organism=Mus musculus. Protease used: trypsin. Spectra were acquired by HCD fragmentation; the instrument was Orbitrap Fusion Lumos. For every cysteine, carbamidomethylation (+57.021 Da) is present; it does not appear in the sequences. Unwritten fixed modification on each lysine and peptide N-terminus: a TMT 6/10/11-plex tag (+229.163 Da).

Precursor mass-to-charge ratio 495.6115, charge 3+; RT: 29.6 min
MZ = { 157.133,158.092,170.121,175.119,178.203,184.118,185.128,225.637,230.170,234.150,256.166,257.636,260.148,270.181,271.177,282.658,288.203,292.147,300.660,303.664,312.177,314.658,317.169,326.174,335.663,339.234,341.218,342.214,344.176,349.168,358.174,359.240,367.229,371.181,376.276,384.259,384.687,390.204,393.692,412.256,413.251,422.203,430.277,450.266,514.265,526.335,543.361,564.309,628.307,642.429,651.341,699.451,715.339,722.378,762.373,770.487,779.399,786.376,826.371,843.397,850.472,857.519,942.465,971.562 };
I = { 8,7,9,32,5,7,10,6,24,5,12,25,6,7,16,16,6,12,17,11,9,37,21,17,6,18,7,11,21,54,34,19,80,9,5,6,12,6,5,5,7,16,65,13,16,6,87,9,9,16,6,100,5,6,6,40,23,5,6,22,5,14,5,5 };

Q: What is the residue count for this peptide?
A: 12 residues long.

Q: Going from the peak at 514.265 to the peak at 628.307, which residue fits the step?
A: Taking the difference yields 114.042, in agreement with asparagine (N), residue mass 114.043.

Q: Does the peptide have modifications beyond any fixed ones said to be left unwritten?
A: Yes, modified as follows: oxidation on M2.

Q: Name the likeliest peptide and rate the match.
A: HM(ox)NSAGVLAALR
Confidence: 0.99
Competing matches: none in contention

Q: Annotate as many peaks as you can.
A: 699.451 = y7; 543.361 = y5; 367.229 = b1; 430.277 = y4; 349.168 = b4-H2O²⁺; 770.487 = y8; 314.658 = b3²⁺; 358.174 = b4²⁺; 175.119 = y1; 257.636 = b2²⁺; 230.170 = cleaved tag; 779.399 = b6-CH4SO; 843.397 = b6; 359.240 = y3; 339.234 = a1; 642.429 = y6; 422.203 = b6²⁺; 514.265 = b2; 271.177 = y2-NH3; 857.519 = y9; 450.266 = b2-CH4SO; 256.166 = internal LAA; 384.687 = b5-H2O²⁺; 342.214 = y3-NH3; 185.128 = internal LA; 564.309 = b3-CH4SO; 628.307 = b3; 157.133 = internal LA-CO; 413.251 = y4-NH3; 158.092 = y1-NH3; 184.118 = b1²⁺; 270.181 = internal GVL; 341.218 = internal AGVL; 651.341 = b4-CH4SO; 722.378 = b5-CH4SO; 826.371 = b6-NH3; 526.335 = y5-NH3; 288.203 = y2; 971.562 = y10; 393.692 = b5²⁺; 715.339 = b4; 786.376 = b5; 942.465 = b7

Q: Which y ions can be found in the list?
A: y1, y2, y3, y4, y5, y6, y7, y8, y9 and y10.

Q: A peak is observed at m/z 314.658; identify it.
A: m/z: 314.658 | Ion: b3²⁺ | Description: the first 3 residues (HMN), charge 2+